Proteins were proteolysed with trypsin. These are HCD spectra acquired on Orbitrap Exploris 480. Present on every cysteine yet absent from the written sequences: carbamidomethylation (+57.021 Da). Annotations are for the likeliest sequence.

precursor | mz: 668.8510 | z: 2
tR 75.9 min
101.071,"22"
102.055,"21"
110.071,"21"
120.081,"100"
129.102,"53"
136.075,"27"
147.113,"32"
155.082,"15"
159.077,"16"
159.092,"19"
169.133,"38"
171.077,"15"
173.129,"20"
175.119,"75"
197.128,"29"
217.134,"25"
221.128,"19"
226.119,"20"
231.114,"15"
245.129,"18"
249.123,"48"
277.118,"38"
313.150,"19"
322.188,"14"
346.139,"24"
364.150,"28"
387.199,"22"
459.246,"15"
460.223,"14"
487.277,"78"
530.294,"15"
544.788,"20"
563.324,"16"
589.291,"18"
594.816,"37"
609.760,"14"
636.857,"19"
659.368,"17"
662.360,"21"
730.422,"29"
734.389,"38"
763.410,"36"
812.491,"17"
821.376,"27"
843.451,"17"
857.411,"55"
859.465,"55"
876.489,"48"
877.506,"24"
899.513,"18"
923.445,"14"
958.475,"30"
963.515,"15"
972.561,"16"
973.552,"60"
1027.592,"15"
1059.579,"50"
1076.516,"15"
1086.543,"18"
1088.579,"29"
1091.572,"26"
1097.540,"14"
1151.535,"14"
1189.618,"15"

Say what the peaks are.
175.12 y1; 387.20 y3; 662.36 y5; 763.41 y6; 876.49 y7; 973.55 y8; 487.28 y8++; 1088.58 y9; 544.79 y9++; 1189.62 y10; 249.12 b2; 364.15 b3; 859.47 y7-NH3; 231.11 b2-H2O; 346.14 b3-H2O; 221.13 a2; 120.08 imm(F)

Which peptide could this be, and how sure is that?
FTDPLTFKPDR
Probability correct: 0.99

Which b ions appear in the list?
b2 and b3.

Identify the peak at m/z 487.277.
m/z 487.277 is due to y8++, that is, the last 8 residues (PLTFKPDR), charge 2+.

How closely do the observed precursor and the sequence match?
That is an error of +3.8 ppm, since the calculated m/z is 668.8484.

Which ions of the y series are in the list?
y1, y3, y5, y6, y7, y8, y9 and y10.